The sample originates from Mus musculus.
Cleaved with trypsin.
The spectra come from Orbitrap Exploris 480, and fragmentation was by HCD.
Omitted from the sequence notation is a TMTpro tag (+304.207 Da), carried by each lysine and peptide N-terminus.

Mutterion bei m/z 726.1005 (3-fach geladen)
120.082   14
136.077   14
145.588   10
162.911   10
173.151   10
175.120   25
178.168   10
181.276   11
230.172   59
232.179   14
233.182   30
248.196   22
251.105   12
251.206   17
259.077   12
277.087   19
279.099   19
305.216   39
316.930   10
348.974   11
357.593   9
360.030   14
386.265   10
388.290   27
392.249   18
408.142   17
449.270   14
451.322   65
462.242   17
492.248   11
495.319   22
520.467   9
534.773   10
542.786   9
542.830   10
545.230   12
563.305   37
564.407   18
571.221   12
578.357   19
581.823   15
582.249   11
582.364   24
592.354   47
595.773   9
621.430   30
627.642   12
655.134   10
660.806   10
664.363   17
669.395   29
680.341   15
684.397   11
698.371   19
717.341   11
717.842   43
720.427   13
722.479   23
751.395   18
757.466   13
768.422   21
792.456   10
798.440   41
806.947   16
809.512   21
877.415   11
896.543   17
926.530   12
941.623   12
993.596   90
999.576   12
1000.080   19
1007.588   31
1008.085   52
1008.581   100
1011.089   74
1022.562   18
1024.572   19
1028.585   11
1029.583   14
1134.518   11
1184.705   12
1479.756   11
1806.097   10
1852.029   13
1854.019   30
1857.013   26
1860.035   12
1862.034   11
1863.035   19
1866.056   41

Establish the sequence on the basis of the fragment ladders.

A precursor at m/z 726.1005 with charge 3+ means a neutral mass of 2175.280 Da.

Reading from the C-terminal end, the y series starts at water plus a proton (19.018):
y1 451.322: +432.304 = K(+304.21)
y2 564.407: +113.085 = L/I
y3 621.430: +57.023 = G
y4 722.479: +101.049 = T
y5 809.512: +87.033 = S
y6 896.543: +87.031 = S
y7 993.596: +97.053 = P
Last y -> MH+ (whole peptide): 1182.69 = an open gap

Beginning at a proton (1.007), read the b ions from the N-terminus:
b1 392.249: +391.242 = S with the terminal +304.21
b2 449.270: +57.021 = G
b4 664.363: +215.093 = possibly N + T, or Q + S (order not shown)
b5 751.395: +87.032 = S

Joining the ladders at b 751.395 and y 993.596: 432.30 = K(+304.21)

Sequence with mass gaps: SG<215.093>SKPSSTGLK. L = Leu or Ile.

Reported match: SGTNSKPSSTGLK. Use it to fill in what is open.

TN accounts for the 215.093 gap (calc. 215.091).
The whole peptide comes to 2175.268 Da, against 2175.280 measured.

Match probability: 0.99
Peak assignments: 993.596: y7 | 451.322: y1 | 592.354: b6^2 | 798.440: b11-NH3^2 | 305.216: cleaved tag | 621.430: y3 | 722.479: y4 | 809.512: y5 | 564.407: y2 | 751.395: b5 | 392.249: b1 | 896.543: y6 | 664.363: b4 | 806.947: b11^2 | 449.270: b2 | 720.427: parent-NH3^3 | 684.397: b8^2